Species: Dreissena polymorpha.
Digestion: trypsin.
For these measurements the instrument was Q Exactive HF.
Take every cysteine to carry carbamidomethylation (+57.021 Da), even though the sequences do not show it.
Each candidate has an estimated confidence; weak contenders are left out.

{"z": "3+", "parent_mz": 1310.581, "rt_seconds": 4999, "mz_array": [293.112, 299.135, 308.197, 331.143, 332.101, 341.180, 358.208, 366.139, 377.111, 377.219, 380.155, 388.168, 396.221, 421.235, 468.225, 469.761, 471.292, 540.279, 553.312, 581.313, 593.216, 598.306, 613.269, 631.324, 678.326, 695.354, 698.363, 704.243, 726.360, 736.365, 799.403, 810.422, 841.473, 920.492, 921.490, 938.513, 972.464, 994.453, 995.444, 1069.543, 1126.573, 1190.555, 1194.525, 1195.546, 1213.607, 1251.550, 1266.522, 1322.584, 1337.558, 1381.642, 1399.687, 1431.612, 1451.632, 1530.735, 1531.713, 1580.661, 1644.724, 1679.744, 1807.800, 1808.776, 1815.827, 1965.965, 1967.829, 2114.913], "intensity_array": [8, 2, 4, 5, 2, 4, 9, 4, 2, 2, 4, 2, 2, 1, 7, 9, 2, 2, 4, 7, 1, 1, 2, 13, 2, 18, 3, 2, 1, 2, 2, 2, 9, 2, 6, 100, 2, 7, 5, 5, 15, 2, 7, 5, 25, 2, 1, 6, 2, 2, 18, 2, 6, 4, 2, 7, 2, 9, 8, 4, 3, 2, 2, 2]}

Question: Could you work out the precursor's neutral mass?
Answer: 3928.721 Da, obtained as 3 × (m/z − 1.00728).

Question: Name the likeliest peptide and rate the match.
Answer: {"FTCDTGYVLHGAEEVQCFGNNMWSGMPPICINPK": 0.99}

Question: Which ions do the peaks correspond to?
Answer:
| m/z | ion |
|---|---|
| 308.197 | internal PPI |
| 331.143 | internal WSG |
| 341.180 | y3-NH3 |
| 358.208 | y3 |
| 377.111 | internal TCD |
| 388.168 | internal VQC |
| 421.235 | y7++ |
| 468.225 | internal PPIC |
| 469.761 | y8++ |
| 471.292 | y4 |
| 581.313 | internal PPICI |
| 598.306 | y11-H2O++ |
| 631.324 | y5 |
| 695.354 | internal PPICIN |
| 921.490 | y8-NH3 |
| 938.513 | y8 |
| 1069.543 | y9 |
| 1126.573 | y10 |
| 1194.525 | b10 |
| 1213.607 | y11 |
| 1251.550 | b11 |
| 1322.584 | b12 |
| 1399.687 | y12 |
| 1451.632 | b13 |
| 1530.735 | y13 |
| 1580.661 | b14 |
| 1644.724 | y29-NH3++ |
| 1679.744 | b15 |
| 1807.800 | b16 |
| 1815.827 | y16 |
| 1967.829 | b17 |
| 2114.913 | b18 |